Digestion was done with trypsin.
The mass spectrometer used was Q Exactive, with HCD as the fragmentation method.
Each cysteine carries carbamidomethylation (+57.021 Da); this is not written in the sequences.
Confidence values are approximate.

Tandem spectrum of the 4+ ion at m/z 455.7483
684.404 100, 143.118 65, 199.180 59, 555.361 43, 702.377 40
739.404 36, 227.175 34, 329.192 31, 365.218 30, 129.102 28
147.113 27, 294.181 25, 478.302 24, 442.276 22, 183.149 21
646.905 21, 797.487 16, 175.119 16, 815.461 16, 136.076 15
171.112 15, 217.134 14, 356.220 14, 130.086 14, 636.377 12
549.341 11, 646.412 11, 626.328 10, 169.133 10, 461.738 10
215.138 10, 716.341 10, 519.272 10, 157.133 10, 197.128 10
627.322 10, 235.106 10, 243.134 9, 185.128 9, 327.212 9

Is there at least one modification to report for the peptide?
The answer is no.

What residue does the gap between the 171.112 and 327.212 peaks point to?
The gap amounts to 156.100; the matching residue is arginine (R) at residue mass 156.101.

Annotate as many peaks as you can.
[(143.118, "a(2)"), (365.218, "y(3)"), (129.102, "y(1)-H2O"), (147.113, "y(1)"), (294.181, "y(2)"), (478.302, "y(4)"), (171.112, "b(2)"), (130.086, "y(1)-NH3"), (636.377, "y(6)"), (549.341, "y(5)"), (626.328, "b(6)"), (461.738, "b(9)-H2O++"), (519.272, "b(10)++"), (627.322, "b(12)-H2O++"), (327.212, "b(3)")]

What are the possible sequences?
AVRPSDDKAPFSALAFK, 99%

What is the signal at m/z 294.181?
What appears at m/z 294.181 is y(2), namely the last 2 residues (FK), charge 1+.

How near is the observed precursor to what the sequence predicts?
Using the theoretical m/z of 455.7480, one obtains an error of +0.7 ppm.